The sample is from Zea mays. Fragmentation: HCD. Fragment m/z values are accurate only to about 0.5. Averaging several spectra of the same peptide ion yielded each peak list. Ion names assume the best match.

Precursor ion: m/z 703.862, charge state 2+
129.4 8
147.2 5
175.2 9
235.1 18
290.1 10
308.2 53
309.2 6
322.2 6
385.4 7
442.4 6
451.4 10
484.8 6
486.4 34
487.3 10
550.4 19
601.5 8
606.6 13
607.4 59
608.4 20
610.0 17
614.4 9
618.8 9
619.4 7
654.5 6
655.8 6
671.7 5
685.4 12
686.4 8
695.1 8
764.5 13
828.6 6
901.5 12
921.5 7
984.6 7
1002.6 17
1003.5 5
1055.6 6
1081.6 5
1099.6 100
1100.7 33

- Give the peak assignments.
  175.2: y1
385.4: y3
486.4: y4
601.5: y5
764.5: y6
901.5: y7
451.4: y7^2+
1002.6: y8
1099.6: y9
550.4: y9^2+
618.8: y10^2+
654.5: y11^2+
308.2: b3
322.2: b6^2+
921.5: b8
442.4: y7-18^2+
984.6: y8-18
1081.6: y9-18
610.0: y10-18^2+
290.1: b3-18
695.1: precursor-18^2+
487.3: y4 M+1
1003.5: y8 M+1
1100.7: y9 M+1

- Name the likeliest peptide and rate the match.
  VAHPTHYDTPLR
How sure: 99%

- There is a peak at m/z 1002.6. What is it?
  m/z 1002.6: y8, the last 8 residues (THYDTPLR), charge 1+.

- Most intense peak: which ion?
  The signal at m/z 1099.6 corresponds to y9, namely the last 9 residues (PTHYDTPLR), charge 1+.